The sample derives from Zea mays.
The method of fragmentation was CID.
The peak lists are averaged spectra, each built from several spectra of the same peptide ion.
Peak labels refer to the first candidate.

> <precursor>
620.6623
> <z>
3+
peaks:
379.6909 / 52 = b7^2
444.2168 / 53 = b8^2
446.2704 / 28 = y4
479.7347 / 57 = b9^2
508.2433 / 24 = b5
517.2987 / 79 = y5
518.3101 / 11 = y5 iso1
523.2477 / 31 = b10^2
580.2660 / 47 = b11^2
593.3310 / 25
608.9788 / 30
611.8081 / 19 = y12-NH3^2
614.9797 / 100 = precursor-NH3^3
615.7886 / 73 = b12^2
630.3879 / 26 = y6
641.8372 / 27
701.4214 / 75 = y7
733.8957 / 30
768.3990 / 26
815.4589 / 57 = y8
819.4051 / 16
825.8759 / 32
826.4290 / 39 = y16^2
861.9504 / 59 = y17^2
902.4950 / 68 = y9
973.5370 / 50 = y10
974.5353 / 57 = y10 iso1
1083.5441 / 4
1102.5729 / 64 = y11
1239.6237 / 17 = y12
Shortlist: {"HAADLIHEASNAIALGTR": "99%"}
Mods: none
Calculated mass: 1858.9650 Da
Matched intensity: 85%
Backbone bonds with an ion: 12 of 17